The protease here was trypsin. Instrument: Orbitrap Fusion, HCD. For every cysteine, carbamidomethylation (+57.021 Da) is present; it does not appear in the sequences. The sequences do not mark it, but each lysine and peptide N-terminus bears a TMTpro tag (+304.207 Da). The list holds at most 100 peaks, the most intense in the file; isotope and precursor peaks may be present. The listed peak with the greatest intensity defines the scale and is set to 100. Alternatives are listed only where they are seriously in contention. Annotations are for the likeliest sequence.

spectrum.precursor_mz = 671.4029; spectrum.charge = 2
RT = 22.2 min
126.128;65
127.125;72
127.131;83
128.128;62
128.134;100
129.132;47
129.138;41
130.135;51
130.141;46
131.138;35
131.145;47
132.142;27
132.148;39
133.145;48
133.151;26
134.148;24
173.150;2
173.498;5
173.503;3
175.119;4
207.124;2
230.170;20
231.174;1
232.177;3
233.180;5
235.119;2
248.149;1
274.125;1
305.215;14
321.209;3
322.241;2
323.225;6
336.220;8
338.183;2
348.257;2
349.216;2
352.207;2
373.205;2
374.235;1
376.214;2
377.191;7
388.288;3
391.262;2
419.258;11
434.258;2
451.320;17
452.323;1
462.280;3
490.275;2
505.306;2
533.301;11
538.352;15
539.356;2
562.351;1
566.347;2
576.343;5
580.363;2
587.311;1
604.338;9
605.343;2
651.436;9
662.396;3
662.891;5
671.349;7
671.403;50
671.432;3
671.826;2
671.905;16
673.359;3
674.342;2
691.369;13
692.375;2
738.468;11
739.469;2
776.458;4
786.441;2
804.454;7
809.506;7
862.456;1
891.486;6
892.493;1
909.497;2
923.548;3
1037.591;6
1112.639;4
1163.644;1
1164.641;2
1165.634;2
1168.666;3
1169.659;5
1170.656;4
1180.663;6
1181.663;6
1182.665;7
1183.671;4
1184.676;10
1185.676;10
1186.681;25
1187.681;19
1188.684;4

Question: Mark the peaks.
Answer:
- 451.320: y1 +K
- 538.352: y2 +S
- 651.436: y3 +L
- 738.468: y4 +S
- 809.506: y5 +A
- 923.548: y6 +N
- 462.280: y6++
- 419.258: b1 +N
- 533.301: b2 +N
- 604.338: b3 +A
- 691.369: b4 +S
- 804.454: b5 +L
- 891.486: b6 +S
- 587.311: b3-NH3
- 673.359: b4-H2O
- 674.342: b4-NH3
- 786.441: b5-H2O
- 391.262: a1
- 505.306: a2
- 576.343: a3
- 776.458: a5
- 662.396: precursor-H2O++
- 662.891: precursor-NH3++
- 671.403: precursor++
- 305.215: tag ion
- 126.128: tag reporter
- 127.125: tag reporter
- 127.131: tag reporter
- 128.128: tag reporter
- 128.134: tag reporter
- 129.132: tag reporter
- 129.138: tag reporter
- 130.135: tag reporter
- 130.141: tag reporter
- 131.138: tag reporter
- 131.145: tag reporter
- 132.142: tag reporter
- 132.148: tag reporter
- 133.145: tag reporter
- 133.151: tag reporter
- 134.148: tag reporter
- 452.323: y1 M+1
- 539.356: y2 M+1
- 605.343: b3 M+1
- 671.905: precursor++ M+1
- 692.375: b4 M+1
- 739.469: y4 M+1
- 892.493: b6 M+1

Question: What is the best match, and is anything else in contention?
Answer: NNASLSK
Reliability: confident, 98%

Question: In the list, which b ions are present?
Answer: b1, b2, b3, b4, b5 and b6.

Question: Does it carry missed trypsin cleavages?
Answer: No, none.